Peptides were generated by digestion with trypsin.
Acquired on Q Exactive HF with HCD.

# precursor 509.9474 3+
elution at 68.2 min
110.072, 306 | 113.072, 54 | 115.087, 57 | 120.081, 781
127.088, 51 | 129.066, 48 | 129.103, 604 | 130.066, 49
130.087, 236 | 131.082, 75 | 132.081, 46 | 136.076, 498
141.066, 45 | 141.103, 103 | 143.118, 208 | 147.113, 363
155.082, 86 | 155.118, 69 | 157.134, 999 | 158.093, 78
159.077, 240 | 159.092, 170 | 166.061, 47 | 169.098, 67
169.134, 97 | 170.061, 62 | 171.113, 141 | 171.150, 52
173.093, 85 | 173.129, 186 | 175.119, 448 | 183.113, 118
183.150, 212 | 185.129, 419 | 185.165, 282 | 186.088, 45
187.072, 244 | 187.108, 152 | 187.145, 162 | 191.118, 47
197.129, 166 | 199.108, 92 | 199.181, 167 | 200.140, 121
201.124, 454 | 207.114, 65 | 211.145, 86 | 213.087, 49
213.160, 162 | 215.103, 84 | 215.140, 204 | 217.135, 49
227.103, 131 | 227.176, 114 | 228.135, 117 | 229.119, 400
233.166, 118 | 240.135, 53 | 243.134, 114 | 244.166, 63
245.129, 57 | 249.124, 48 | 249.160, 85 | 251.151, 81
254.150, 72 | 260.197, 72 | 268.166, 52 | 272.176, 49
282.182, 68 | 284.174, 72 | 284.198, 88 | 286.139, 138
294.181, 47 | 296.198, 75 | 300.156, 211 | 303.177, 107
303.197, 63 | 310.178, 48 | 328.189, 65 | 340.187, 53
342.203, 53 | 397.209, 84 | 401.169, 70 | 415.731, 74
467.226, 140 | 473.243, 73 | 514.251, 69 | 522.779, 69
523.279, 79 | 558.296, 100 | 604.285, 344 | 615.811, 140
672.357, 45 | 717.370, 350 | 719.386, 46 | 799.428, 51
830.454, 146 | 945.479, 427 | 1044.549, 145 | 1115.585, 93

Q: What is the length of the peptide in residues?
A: Residue count: 13.

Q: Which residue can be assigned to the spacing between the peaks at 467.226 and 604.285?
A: The interval measures 137.059 and matches histidine (H), residue mass 137.059.

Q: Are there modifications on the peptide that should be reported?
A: Negative.

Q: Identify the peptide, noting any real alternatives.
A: ALLDAVDILHYER (confidence 0.99)

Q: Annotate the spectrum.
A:
175.119  y1
467.226  y3
604.285  y4
717.370  y5
830.454  y6
415.731  y6++
945.479  y7
473.243  y7++
1044.549  y8
522.779  y8++
1115.585  y9
558.296  y9++
615.811  y10++
672.357  y11++
185.129  b2
158.093  y1-NH3
157.134  a2
286.139  int DAV
300.156  int LDA
328.189  int VDI
342.203  int LLD
401.169  int DAVD
110.072  immonium H
136.076  immonium Y
523.279  y8++ isotope

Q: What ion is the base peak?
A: That peak, m/z 157.134, is a2: the first 2 residues (AL), charge 1+, minus CO.

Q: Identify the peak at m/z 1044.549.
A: m/z 1044.549 is assigned as y8, that is, the last 8 residues (VDILHYER), charge 1+.

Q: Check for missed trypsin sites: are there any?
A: None present.